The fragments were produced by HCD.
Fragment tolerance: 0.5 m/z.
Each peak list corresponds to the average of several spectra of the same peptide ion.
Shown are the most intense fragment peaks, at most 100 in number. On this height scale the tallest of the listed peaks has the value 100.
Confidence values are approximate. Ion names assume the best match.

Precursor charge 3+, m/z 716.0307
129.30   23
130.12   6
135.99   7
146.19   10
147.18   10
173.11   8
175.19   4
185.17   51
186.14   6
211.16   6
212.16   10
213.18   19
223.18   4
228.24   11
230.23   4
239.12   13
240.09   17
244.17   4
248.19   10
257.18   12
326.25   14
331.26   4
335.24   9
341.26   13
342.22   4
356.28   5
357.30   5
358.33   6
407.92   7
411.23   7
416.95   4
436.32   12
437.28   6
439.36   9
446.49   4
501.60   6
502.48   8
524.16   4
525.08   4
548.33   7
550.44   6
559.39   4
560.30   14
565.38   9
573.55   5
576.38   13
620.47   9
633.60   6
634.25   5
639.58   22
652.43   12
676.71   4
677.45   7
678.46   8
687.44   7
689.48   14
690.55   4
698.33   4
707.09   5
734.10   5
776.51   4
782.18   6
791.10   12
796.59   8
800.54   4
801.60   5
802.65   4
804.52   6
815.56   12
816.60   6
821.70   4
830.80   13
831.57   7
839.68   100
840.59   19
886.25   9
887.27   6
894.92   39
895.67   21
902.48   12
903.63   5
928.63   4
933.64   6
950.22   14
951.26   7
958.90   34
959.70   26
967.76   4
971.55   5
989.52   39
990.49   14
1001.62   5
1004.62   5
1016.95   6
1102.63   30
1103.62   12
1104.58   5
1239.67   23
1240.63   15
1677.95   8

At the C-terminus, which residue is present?
K = lysine.

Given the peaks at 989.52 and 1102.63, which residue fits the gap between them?
Measured gap 113.11 versus residue mass 113.08: a match to leucine or isoleucine (L/I).

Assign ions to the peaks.
147.18: y(1)
248.19: y(2)
335.24: y(3)
436.32: y(4)
565.38: y(5)
815.56: y(7)
902.48: y(8)
989.52: y(9)
1102.63: y(10)
1239.67: y(11)
620.47: y(11) 2+
734.10: y(13) 2+
791.10: y(14) 2+
1677.95: y(15)
839.68: y(15) 2+
560.30: y(15) 3+
967.76: y(17) 2+
213.18: b(2)
341.26: b(3)
950.22: b(17) 2+
230.23: y(2)-H2O
776.51: b(7)-H2O
185.17: a(2)
652.43: y(6) or a(6)
894.92: y(16)-H2O 2+ or y(16)-NH3 2+
958.90: y(17)-H2O 2+ or y(17)-NH3 2+
816.60: y(7) isotope
990.49: y(9) isotope
1103.62: y(10) isotope
1240.63: y(11) isotope

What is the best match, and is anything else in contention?
IVQQPNNLHLSSYSETSTK
Conf.: 99%